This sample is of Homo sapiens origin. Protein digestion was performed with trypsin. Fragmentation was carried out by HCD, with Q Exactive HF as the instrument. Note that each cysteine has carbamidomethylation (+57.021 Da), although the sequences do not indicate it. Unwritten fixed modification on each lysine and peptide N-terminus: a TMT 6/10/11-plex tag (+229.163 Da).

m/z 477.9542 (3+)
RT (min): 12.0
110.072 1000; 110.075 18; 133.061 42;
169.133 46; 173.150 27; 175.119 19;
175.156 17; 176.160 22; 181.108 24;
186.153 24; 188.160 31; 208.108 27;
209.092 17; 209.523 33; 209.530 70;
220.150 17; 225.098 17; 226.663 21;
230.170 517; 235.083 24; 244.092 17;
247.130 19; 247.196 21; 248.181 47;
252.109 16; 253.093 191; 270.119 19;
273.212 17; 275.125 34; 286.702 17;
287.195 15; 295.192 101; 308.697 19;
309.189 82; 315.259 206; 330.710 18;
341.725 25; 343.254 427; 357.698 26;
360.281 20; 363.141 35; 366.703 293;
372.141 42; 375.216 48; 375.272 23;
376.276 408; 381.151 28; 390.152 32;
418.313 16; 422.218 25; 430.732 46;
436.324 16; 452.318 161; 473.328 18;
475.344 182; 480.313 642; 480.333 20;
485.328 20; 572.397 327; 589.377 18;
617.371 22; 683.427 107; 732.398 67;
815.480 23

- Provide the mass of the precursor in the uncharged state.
  1430.841 Da, the result of (m/z minus 1.00728) times 3.

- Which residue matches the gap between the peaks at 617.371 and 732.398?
  Delta = 115.027; match: aspartate (D) (residue mass 115.027).

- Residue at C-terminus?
  K = lysine.

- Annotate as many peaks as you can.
  110.072 [imm. H], 225.098 [int. HD-CO], 230.170 [cleaved tag], 244.092 [int. DQ], 247.130 [int. HH-CO], 253.093 [int. HD], 275.125 [int. HH], 286.702 [y3(2+)], 309.189 [b3(2+)], 315.259 [a1], 343.254 [b1], 357.698 [b4-H2O(2+)], 366.703 [b4(2+)], 376.276 [y1], 381.151 [int. HDQ], 390.152 [int. HHD], 422.218 [b5-NH3(2+)], 430.732 [b5(2+)], 452.318 [a2], 475.344 [y2], 480.313 [b2], 572.397 [y3], 589.377 [a3], 617.371 [b3], 683.427 [y4-NH3], 732.398 [b4], 815.480 [y5]

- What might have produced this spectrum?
  1. IHHDQPVK [99%]

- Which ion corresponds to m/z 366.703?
  The ion observed at m/z 366.703 is b4(2+). It represents the first 4 residues (IHHD), charge 2+.